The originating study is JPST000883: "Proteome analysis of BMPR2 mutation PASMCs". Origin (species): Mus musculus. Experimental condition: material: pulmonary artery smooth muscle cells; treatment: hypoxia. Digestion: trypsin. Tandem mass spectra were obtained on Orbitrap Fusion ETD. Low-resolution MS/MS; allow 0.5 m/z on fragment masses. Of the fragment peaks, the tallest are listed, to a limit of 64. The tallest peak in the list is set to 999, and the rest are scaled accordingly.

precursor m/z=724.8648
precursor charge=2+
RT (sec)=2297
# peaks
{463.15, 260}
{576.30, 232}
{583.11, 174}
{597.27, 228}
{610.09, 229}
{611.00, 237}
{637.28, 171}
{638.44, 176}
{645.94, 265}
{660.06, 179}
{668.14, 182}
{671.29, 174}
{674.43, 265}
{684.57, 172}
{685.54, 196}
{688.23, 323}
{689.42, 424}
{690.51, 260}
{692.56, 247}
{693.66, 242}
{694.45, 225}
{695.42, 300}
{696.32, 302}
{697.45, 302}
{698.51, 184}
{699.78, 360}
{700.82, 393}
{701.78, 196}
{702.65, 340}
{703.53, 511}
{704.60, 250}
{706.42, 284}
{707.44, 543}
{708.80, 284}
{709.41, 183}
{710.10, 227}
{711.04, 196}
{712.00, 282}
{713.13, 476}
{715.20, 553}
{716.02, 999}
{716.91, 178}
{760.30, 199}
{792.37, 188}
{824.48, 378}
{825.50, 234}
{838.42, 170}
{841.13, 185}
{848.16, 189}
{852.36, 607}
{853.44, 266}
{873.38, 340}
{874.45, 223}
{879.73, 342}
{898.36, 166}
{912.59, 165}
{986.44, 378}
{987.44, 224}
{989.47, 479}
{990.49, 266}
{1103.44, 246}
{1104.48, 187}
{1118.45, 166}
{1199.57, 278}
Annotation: 463.15 -> y4, 576.30 -> y5, 597.27 -> b6, 645.94 -> y11++, 674.43 -> y12++, 689.42 -> y6, 716.02 -> p-H2O++, 760.30 -> b7, 852.36 -> y7, 853.44 -> y7 iso1, 873.38 -> b8, 874.45 -> b8 iso1, 986.44 -> b9, 987.44 -> b9 iso1, 989.47 -> y8, 990.49 -> y8 iso1, 1118.45 -> y9, 1199.57 -> b11
Peptide: TGATEHYLINVCK, very high
Formula: C63H101N17O20S; Mass error: +1.4 ppm; Share of listed intensity explained: 34%; Bonds covered: 9 of 12; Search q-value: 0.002; Protein: Cation-independent mannose-6-phosphate receptor (Igf2r, Q07113); Organism: Mus musculus; Stretches of unproven order: A3-T4, N10-V11, C12-K13